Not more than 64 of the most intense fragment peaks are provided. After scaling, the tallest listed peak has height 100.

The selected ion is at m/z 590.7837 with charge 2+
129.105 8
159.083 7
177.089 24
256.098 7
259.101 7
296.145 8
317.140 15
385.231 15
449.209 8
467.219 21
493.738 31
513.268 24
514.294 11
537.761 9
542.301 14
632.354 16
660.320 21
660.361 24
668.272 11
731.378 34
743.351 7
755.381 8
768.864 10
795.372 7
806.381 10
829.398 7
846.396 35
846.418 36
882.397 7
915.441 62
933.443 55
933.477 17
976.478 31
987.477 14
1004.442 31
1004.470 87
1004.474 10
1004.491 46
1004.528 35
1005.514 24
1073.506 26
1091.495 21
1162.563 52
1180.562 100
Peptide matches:
* RLDQFADSASA, 0.99
Calculated monoisotopic mass: 1179.5520 Da
Precursor error: +0.7 ppm
Backbone bonds with an ion: 6 of 10
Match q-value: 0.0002
Protein: Cathepsin propeptide inhibitor domain-containing protein (D915_006963, A0A2H1C4L9)
Protein positions: 174-184
Organism: Fasciola hepatica
Fragment assignments: y2 +SA = 177.089; y7 = 668.272; b4 = 513.268; b6 +FA = 731.378; b7 +D = 846.418; b8 +S = 933.443; b8 2+ = 467.219; b9 +A = 1004.474; b10 +S = 1091.495; y4-H2O = 317.140; b7-NH3 = 829.398; b8-H2O = 915.441; b9-H2O 2+ = 493.738; b10-H2O = 1073.506; a9 = 976.478

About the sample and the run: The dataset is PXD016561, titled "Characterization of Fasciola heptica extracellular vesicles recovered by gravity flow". The sample was taken from Fasciola hepatica. Proteolysis: trypsin.